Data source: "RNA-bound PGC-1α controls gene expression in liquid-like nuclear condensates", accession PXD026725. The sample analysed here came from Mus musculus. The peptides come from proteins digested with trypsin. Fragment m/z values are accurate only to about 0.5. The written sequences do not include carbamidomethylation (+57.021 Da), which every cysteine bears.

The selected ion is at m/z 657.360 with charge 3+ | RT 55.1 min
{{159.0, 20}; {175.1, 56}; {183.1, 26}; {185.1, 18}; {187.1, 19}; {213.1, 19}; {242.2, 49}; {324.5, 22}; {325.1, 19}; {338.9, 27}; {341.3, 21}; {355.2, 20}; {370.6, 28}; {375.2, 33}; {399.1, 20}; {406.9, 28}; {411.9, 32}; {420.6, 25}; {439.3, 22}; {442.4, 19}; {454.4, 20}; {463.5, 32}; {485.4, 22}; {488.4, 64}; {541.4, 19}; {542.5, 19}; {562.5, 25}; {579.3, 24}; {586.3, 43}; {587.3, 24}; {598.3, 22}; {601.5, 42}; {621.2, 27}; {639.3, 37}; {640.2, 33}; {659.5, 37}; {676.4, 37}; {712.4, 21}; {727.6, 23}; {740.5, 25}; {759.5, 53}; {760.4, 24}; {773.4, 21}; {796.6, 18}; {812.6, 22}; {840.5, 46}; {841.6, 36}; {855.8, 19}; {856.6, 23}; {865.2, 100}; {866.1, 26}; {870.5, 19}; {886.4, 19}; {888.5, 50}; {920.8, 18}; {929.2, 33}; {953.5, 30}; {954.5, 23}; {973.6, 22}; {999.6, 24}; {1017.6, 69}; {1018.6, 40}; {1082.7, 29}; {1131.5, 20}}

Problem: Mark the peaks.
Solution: y1 175.1; y3 375.2; y4 488.4; y5 601.5; y7 759.5; y8 888.5; y9 1017.6; y15^2+ 865.2; y16^2+ 929.2; b2 242.2; b7 840.5; b8 953.5; b9 1082.7; y8-H2O 870.5; y9-H2O 999.6; b12-H2O^2+ 676.4; y7 M+1 760.4; y9 M+1 1018.6

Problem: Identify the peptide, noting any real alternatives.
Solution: LQNIRNTIEETGILAER - firm, 99%

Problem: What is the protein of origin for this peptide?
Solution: Laminin subunit gamma-1 (Lamc1, P02468), residues 1115 to 1131.

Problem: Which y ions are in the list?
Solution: y1, y3, y4, y5, y7, y8, y9, y15 and y16.

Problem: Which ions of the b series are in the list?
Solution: b2, b7, b8 and b9.

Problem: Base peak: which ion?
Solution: mz=865.2; ion=y15^2+; description=the last 15 residues (NIRNTIEETGILAER), charge 2+